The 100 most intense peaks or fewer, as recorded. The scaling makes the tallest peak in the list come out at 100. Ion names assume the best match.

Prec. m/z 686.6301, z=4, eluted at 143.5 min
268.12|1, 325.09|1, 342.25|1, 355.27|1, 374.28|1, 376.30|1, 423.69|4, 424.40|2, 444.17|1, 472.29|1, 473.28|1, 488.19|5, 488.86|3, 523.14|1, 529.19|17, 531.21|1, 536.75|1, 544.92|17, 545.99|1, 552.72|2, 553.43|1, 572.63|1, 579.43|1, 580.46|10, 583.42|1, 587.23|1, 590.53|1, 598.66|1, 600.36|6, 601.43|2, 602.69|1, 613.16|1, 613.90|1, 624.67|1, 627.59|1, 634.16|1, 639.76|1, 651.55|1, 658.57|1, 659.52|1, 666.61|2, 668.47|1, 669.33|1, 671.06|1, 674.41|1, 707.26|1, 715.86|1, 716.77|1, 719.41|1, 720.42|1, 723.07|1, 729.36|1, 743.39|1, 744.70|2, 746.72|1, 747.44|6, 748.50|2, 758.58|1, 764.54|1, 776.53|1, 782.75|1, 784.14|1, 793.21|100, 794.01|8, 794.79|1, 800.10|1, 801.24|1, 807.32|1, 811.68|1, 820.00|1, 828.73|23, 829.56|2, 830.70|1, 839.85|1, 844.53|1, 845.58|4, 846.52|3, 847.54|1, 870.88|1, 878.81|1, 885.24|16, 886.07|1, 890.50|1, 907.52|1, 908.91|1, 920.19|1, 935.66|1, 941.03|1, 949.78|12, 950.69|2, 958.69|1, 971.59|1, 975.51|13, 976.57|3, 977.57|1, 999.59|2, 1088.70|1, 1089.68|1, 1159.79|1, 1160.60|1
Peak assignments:
744.70 y(14)++
793.21 y(15)++ +P
828.73 y(16)++ +A
552.72 y(16)+++
885.24 y(17)++ +I
949.78 y(18)++ +E
600.36 b(6)
747.44 b(7) +F
846.52 b(8) +V
975.51 b(9) +E
544.92 b(10)++ +I
529.19 b(5) or y(15)+++
580.46 b(11)++ or y(5)-NH3
601.43 b(6) 13C
748.50 b(7) 13C
847.54 b(8) 13C
976.57 b(9) 13C
Peptide: [+26.0157]-LANFGAFVEIAPGVQGLVHISEIAHK [very weak, 35%]
Observed mass: 2742.491 Da

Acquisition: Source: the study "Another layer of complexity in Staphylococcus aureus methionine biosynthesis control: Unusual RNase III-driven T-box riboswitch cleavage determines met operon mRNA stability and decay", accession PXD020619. Derived from Staphylococcus aureus subsp. aureus str. Newman. Digestion protease: trypsin. Fragmentation used: CID. Fragments were measured at unit resolution, so match them within 0.5 m/z.